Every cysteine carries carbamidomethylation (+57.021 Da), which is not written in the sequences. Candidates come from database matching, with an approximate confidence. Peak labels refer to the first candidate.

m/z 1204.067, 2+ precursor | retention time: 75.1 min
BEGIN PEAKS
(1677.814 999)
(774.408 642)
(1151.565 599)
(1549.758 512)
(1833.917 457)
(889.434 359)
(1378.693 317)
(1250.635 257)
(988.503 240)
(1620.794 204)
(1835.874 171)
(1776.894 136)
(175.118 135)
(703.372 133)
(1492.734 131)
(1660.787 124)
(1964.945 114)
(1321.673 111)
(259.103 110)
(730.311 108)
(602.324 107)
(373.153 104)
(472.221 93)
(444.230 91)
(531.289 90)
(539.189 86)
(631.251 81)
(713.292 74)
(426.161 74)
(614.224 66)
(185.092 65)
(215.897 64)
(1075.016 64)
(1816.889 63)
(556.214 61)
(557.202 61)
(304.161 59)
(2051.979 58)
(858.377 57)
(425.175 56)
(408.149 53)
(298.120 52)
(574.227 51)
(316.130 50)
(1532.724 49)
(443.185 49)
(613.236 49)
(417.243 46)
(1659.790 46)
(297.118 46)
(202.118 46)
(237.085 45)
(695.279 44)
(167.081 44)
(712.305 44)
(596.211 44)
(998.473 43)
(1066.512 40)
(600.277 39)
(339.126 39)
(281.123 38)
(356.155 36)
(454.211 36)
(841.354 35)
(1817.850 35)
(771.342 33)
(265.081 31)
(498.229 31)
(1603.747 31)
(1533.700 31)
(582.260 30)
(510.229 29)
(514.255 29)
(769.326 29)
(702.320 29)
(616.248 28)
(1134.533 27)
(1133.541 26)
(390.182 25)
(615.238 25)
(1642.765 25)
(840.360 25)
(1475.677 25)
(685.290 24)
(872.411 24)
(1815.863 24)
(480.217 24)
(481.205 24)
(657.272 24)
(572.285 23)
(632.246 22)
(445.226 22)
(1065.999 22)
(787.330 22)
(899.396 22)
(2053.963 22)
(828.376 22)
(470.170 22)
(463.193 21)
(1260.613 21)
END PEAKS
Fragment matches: 167.081 = int PS-18 | 175.118 = y1 | 185.092 = int PS | 259.103 = b3 | 298.120 = int PSM-18 | 304.161 = y2 | 316.130 = int PSM | 339.126 = b4-17 | 356.155 = b4 | 373.153 = int PSMG | 417.243 = y3 | 425.175 = b5-18 | 426.161 = b5-17 | 443.185 = b5 | 472.221 = int PSMGV | 531.289 = y4 | 556.214 = b6-18 | 557.202 = b6-17 | 574.227 = b6 | 602.324 = y5 | 613.236 = b7-18 | 614.224 = b7-17 | 631.251 = b7 | 702.320 = a8 | 703.372 = y6 | 712.305 = b8-18 | 713.292 = b8-17 | 730.311 = b8 | 769.326 = b9-18 | 774.408 = y7 | 840.360 = b10-18 | 841.354 = b10-17 | 858.377 = b10 | 872.411 = y8-17 | 889.434 = y8 | 988.503 = y9 | 1066.512 = y22-17^2+ | 1075.016 = y22^2+ | 1134.533 = y10-17 | 1151.565 = y10 | 1250.635 = y11 | 1321.673 = y12 | 1378.693 = y13 | 1492.734 = y14 | 1532.724 = y15-17 | 1549.758 = y15 | 1620.794 = y16 | 1659.790 = y17-18 | 1660.787 = y17-17 | 1677.814 = y17 | 1776.894 = y18 | 1816.889 = y19-17 | 1833.917 = y19 | 1964.945 = y20 | 2051.979 = y21
First choice: SGNPSMGVGAGNGAVYVDATANLER
P(correct): 0.99
Explained intensity: 82% | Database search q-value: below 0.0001 | Protein: Aldehyde-alcohol dehydrogenase (adhE, A0AAX1K2M4) | Organism: Streptococcus mutans | Residues the ladder does not order: S1-N3

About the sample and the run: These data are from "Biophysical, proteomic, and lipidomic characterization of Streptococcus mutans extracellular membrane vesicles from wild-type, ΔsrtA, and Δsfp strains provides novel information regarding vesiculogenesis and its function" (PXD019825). Source species: Streptococcus mutans serotype C. Experimental condition: material: cytoplasmic membrane; medium: Terleckyj defined medium; genotype: srtA deletion. The peptides result from digestion with trypsin. Measured on Q Exactive HF.